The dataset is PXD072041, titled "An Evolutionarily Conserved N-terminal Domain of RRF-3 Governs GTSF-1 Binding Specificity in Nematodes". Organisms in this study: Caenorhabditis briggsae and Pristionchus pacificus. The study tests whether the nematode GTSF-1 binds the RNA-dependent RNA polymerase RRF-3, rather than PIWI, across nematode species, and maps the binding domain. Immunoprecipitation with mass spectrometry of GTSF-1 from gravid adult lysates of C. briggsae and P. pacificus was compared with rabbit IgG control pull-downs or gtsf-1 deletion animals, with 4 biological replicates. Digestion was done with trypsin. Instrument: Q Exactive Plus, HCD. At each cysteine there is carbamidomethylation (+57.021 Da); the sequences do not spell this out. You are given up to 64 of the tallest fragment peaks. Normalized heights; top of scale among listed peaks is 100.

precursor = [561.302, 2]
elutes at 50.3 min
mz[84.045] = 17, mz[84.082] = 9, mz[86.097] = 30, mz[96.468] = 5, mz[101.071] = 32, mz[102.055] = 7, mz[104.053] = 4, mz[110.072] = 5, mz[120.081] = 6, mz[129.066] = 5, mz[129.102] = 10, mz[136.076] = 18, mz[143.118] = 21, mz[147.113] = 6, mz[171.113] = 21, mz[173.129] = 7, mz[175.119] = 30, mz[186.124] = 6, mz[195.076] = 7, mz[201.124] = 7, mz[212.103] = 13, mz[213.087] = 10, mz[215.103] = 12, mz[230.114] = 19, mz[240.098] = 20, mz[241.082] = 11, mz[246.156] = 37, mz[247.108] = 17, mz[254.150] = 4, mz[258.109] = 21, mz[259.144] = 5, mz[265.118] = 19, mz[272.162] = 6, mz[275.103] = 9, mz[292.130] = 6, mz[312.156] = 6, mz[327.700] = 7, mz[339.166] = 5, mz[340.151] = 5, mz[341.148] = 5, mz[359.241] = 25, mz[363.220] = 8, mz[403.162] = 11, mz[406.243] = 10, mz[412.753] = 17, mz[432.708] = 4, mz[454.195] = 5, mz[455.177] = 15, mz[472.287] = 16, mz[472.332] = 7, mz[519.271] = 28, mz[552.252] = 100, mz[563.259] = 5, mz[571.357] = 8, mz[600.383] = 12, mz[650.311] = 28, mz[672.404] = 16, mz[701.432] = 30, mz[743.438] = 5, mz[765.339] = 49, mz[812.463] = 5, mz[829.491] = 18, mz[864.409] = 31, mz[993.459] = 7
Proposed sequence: EYQTQLIAR (confidence 99%)
Modifications: none | Chemical formula: C49H80N14O16 | Calculated mass: 1120.5877 Da | Bond coverage: 6 of 8 | From protein: Dynein heavy chain, cytoplasmic (WBGene00100756, A0A2A6BMW6) | Protein positions: 588-596 | Neutral mass: 1120.589 Da
Annotated peaks: 84.05: Imm-E-H2O, 86.10: Imm-L/I, 101.07: Imm-Q, 102.06: a1, 136.08: Imm-Y, 175.12: y1, 246.16: y2, 265.12: a2, 275.10: b2-H2O, 359.24: y3, 403.16: b3-H2O, 406.24: y7-H2O 2+, 600.38: y5, 701.43: y6, 812.46: y7-NH3, 829.49: y7